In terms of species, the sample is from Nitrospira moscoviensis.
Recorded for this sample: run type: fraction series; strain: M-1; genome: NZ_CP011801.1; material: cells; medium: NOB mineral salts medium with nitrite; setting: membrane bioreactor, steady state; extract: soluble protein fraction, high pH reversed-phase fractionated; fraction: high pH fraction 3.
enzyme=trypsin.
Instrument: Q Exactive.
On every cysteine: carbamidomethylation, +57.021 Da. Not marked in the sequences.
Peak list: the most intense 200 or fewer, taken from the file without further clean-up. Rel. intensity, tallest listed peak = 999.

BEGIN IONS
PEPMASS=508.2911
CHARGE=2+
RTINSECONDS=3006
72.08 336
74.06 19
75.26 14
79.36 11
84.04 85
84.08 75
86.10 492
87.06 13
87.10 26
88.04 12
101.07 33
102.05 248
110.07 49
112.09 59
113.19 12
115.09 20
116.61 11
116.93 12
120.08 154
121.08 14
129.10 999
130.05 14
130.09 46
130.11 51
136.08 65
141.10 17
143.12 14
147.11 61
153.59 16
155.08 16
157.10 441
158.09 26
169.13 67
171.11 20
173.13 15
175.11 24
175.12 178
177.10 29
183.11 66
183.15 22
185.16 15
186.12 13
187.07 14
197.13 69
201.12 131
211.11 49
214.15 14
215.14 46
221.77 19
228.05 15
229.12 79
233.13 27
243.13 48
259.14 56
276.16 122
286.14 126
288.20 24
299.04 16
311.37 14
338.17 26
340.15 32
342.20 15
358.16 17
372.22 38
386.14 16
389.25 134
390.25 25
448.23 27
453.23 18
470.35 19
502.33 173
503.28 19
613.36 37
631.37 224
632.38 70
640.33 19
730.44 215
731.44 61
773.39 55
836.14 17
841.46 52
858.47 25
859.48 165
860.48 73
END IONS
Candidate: GVEVELLTR
Reliability: firm
Not ruled out: n/a
Modifications: none
Chemical formula: C44H78N12O15
Share of listed intensity explained: 78%
Bonds covered: 7 of 8
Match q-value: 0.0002
Source protein: Chromosome partition protein Smc (smc, A0A0K2G869)
Location: 235-243
Organism: Nitrospira moscoviensis
Explained peaks: immonium V (72.08); immonium T (74.06); immonium E-H2O (84.04); immonium L/I (86.10); immonium L/I iso1 (87.10); immonium E (102.05); immonium R-NH3 (112.09); a2 (129.10); a2 iso1 (130.11); b2 (157.10); y1-NH3 (158.09); y1 (175.12); int LT-H2O (197.13); int VE-CO (201.12); int VE-H2O (211.11); int LT (215.14); int VE (229.12); int EL (243.13); y2-NH3 (259.14); y2 (276.16); b3 (286.14); int VEL (342.20); y3-NH3 (372.22); y3 (389.25); y3 iso1 (390.25); y4 (502.33); y5-H2O (613.36); y5 (631.37); y5 iso1 (632.38); y6 (730.44); y6 iso1 (731.44); b8 (841.46); y7 (859.48); y7 iso1 (860.48)